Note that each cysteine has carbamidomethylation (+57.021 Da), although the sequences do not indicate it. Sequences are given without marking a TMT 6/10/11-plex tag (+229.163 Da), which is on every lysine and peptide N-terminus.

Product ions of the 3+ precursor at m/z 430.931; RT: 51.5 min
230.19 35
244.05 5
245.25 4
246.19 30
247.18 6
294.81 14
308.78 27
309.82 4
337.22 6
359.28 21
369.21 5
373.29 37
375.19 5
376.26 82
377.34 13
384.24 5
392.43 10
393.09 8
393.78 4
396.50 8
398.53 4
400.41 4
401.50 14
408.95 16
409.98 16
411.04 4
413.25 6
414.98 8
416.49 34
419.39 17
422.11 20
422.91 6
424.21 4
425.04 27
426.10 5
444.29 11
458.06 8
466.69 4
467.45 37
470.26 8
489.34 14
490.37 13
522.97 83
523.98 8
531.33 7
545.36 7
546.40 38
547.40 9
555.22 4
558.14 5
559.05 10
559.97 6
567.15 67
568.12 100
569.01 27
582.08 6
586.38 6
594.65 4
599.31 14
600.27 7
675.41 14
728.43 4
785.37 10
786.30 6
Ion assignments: {"376.26": "y1 +K", "489.34": "y2 +L", "546.40": "y3 +G", "675.41": "y4 +E", "308.78": "b3++ +RTE", "373.29": "b4++ +E", "359.28": "y1-NH3", "470.26": "b2-NH3", "599.31": "b3-NH3", "425.04": "parent-H2O+++", "377.34": "y1 iso1", "547.40": "y3 iso1", "600.27": "b3-NH3 iso1"}
ID: RTEEGLK
Probability: 0.99
PTMs: only the fixed ones
Bonds covered: 4 of 6
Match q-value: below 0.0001
Protein match: Protein AHNAK2 (AHNAK2, Q8IVF2)
Location: 628-634
Organism: Homo sapiens
Residues the ladder does not order: R1-E3

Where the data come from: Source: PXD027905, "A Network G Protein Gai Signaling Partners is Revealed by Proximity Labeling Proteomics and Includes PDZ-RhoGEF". The material is from Homo sapiens. Protease: trypsin. Fragmentation by CID; spectra measured on Orbitrap Fusion. MS2 resolution: low (0.5 m/z tolerance).